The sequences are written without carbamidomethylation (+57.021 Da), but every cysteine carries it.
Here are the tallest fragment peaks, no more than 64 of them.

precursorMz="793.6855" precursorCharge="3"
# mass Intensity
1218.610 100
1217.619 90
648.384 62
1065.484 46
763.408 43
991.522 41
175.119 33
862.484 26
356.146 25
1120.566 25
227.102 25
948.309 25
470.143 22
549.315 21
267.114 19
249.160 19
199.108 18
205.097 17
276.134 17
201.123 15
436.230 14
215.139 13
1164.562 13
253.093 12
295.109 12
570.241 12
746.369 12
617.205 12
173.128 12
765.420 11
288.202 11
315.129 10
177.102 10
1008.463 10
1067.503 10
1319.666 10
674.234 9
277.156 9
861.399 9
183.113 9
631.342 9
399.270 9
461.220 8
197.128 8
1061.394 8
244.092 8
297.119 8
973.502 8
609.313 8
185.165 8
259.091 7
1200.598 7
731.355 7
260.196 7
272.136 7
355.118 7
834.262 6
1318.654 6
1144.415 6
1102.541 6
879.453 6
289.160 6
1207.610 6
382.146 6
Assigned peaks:
y1 +R	175.119
y2 +N	289.160
y3 +F	436.230
y4 +L	549.315
y5 +V	648.384
y6 +D	763.408
y7 +V	862.484
y8 +E	991.522
y9 +E	1120.566
y10 +P	1217.619
y10^2+	609.313
y11 +T	1318.654
b3 +GCH	355.118
b4 +D	470.143
b5 +F	617.205
b6 +G	674.234
b7 +C	834.262
b8 +N	948.309
b9 +L	1061.394
y2-NH3	272.136
y8-H2O	973.502
y9-H2O	1102.541
y10-NH3	1200.598
b10-H2O	1144.415
int(FG-CO)	177.102
int(LT-H2O)	197.128
int(TP)	199.108
int(FG)	205.097
int(LT)	215.139
int(PE)	227.102
int(HD)	253.093
int(EE)	259.091
int(PEE)	356.146
int(PEEVD)	570.241
y11 13C	1319.666
Call: GCHDFGCNLTPEEVDVLFNR
Posterior probability: 0.99
Theoretical neutral mass: 2378.0420 Da
Matched intensity: 61%
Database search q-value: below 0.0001
From protein: Calcyphosine/tpp, putative (C4Q2F2)
Residues: 67-86
Species: Schistosoma mansoni
Precursor neutral mass: 2378.035 Da
Order taken from the database: G1-H3

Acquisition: organism=Schistosoma mansoni. The sample: material: male posterior third (back end); time: adult, 45 days after mouse infection; sex: male. Digestion was done with trypsin.